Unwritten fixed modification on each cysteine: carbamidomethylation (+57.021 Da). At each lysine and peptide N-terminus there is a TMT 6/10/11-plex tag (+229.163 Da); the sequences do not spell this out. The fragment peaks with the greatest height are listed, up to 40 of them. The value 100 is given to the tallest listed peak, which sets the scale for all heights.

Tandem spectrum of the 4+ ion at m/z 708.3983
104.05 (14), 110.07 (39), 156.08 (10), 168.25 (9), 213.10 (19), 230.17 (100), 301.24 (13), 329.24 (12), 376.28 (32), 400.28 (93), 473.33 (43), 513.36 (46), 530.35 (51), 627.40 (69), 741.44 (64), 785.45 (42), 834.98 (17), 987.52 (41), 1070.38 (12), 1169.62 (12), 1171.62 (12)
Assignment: VAINNMDLSVVDKDQSIGPK 90%
Molecular formula: C115[13C]12H215N28[15N]3O38S; Precursor mass error: -8.4 ppm; Intensity explained: 79%; Bond coverage: 9 of 19; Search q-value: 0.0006; Protein: Dolichyl-diphosphooligosaccharide--protein glycosyltransferase subunit 2 isoform X1 (rpn2, A0AC58GPH3); Neutral mass: 2829.564 Da; Residues whose order the peaks leave open: M6-D7, L8-I17
Fragment annotation: 104.05 M immonium, 230.17 whole tag, 301.24 a1, 329.24 b1, 376.28 y1, 400.28 b2, 473.33 y2, 513.36 b3, 530.35 y3, 627.40 b4, 741.44 b5, 987.52 b7, 1169.62 b9-H2O

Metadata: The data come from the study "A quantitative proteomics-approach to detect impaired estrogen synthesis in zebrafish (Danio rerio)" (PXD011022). The biological source of the sample is Danio rerio. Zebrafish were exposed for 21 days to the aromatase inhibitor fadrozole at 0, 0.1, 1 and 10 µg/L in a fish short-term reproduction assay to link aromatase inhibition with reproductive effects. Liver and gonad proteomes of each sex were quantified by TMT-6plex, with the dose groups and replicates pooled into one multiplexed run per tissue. Sample details: material: liver; time: 21 days exposure. The protease used was trypsin. Source instrument: Q Exactive.